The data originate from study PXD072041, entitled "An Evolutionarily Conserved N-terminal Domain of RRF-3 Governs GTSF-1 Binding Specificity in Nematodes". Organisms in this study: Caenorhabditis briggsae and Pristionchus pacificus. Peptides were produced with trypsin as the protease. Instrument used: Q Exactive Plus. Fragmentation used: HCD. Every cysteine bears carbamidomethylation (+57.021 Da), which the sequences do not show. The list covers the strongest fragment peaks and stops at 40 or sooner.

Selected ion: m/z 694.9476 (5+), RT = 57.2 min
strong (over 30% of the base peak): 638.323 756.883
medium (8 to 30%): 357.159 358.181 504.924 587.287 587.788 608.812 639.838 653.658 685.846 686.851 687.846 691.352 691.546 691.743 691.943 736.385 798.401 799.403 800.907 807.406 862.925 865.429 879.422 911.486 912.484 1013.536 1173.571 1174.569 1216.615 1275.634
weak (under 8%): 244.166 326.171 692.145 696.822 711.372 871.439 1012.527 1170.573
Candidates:
1. M[Oxidation]PLPDQVHIVEPVEEQTPAQPHSEHKQEPK	90%
Molecular formula: C151H236N42O50S
Precursor mass error: +2.3 ppm
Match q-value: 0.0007
Organism: Pristionchus pacificus
Neutral mass: 3469.702 Da
Order not fixed by the main ion series: M1-L3, P4-E11, P18-Q20, P21-E28, P29-K30
Marked peaks: 244.166: y(2), 326.171: internal LPD, 358.181: b(3), 504.924: y(13)+++, 608.812: y(10)++, 638.323: b(11)++, 686.851: b(12)++, 691.352: parent-H2O^5, 691.546: parent-NH3^5, 691.743: parent-NH3^5 iso1, 691.943: parent-NH3^5 iso2, 692.145: parent-NH3^5 iso3, 736.385: b(13)++, 756.883: y(13)++, 798.401: y(14)-H2O++, 800.907: b(14)++, 807.406: y(14)++, 862.925: y(15)-NH3++, 865.429: b(15)++, 871.439: y(15)++, 1216.615: y(10), 1275.634: b(11)